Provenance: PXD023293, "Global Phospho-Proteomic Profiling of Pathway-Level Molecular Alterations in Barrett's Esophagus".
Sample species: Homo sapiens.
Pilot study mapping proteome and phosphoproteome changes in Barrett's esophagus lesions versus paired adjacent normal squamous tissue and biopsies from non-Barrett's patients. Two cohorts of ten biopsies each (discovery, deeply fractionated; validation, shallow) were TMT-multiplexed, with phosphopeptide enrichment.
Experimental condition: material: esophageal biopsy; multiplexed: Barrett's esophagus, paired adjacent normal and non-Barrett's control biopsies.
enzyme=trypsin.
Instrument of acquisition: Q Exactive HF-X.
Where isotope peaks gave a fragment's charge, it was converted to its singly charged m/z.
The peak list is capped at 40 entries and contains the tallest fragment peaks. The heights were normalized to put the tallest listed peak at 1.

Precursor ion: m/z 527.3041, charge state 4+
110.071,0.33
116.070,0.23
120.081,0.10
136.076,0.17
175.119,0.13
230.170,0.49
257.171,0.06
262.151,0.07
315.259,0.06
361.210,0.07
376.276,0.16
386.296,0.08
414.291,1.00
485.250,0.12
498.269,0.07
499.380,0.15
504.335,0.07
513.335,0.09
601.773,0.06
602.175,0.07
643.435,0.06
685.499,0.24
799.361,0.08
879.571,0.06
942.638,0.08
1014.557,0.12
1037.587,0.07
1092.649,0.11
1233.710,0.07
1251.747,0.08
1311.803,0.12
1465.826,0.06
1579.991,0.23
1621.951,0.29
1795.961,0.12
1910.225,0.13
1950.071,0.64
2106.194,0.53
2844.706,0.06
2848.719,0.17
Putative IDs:
- [TMT6plex]-K[TMT6plex]VFSGDGK[TMT6plex]DFYR (prob. 0.90)
PTMs: a TMT 6/10/11-plex tag on the N-terminus, a TMT 6/10/11-plex tag on K1 and a TMT 6/10/11-plex tag on K8
Molecular formula: C89[13C]12H155N20[15N]3O25
Calculated monoisotopic mass: 2105.1878 Da
Explained intensity: 30%
Bond coverage: 3 of 11
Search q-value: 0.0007
Taxon: Homo sapiens
Observed mass: 2105.187 Da
Assigned peaks: {"120.081": "imm(F)", "136.076": "imm(Y)", "175.119": "y1", "230.170": "whole tag", "485.250": "y3", "1014.557": "y6", "1092.649": "b6", "1621.951": "b9", "2106.194": "precursor"}